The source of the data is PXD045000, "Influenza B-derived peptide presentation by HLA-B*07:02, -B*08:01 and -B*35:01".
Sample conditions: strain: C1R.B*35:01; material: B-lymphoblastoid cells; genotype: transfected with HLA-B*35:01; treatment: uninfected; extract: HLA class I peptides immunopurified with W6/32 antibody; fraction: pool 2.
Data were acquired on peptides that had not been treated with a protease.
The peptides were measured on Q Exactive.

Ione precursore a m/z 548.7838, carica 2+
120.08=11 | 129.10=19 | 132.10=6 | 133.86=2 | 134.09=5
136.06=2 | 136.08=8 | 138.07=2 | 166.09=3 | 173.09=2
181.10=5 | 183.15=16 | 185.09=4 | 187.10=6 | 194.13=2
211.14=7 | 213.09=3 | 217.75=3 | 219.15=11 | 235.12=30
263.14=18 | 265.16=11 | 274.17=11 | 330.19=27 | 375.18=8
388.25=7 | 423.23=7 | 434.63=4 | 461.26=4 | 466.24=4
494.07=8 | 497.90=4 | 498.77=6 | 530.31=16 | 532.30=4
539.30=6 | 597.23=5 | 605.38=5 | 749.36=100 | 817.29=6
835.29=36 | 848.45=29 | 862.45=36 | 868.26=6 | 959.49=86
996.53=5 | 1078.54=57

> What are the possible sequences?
{"HPLPNDRTF": "secure"}

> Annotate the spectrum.
749.36: y6
959.49: y8
862.45: y7
235.12: b2
330.19: b3-H2O
183.15: internal-PL-CO
120.08: immonium F
375.18: y6++
211.14: internal-PL
423.23: y3
466.24: b8++
166.09: y1

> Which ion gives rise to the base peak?
For m/z 749.36, the assignment is y6: the last 6 residues (PNDRTF), charge 1+.

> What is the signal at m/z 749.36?
Ion: y6. m/z: 749.36. Corresponds to the last 6 residues (PNDRTF), charge 1+.

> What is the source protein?
Sperm-associated antigen 5 (SPAG5, Q96R06), residues 913 to 921.

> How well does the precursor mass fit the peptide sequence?
The mass error is +6.3 ppm, as the calculated m/z is 548.7803.